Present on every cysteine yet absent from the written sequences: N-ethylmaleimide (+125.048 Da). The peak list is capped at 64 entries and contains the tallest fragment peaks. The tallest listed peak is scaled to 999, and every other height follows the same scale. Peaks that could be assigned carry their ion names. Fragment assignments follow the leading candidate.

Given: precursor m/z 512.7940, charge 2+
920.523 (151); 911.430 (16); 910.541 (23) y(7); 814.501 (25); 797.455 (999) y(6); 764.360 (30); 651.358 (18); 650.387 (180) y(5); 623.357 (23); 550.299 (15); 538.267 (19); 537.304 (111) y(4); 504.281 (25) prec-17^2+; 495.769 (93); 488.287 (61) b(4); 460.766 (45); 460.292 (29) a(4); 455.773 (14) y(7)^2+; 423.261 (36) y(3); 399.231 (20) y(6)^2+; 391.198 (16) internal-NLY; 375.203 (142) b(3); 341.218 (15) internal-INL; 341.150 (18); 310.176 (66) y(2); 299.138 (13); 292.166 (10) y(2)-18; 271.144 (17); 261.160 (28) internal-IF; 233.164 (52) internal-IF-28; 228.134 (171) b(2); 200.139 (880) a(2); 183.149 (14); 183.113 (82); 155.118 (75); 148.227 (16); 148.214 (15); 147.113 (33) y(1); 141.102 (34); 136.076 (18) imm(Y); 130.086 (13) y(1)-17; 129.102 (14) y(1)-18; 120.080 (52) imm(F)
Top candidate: NIFINLYK, probability 99%
Mods: none
Formula: C50H77N11O12
Calculated monoisotopic mass: 1023.5753 Da
Precursor error: -1.8 ppm
Bonds covered: 7 of 7
Precursor neutral mass: 1023.573 Da

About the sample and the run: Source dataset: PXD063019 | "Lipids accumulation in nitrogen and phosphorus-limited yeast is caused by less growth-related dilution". Organisms in this study: Yarrowia lipolytica and Rhodotorula toruloides. Sample details: strain: IFO0880; material: cells; method: label-free data-dependent acquisition, Orbitrap Fusion Lumos. The protein sample was treated with trypsin for digestion. MS2 fragmentation method: HCD.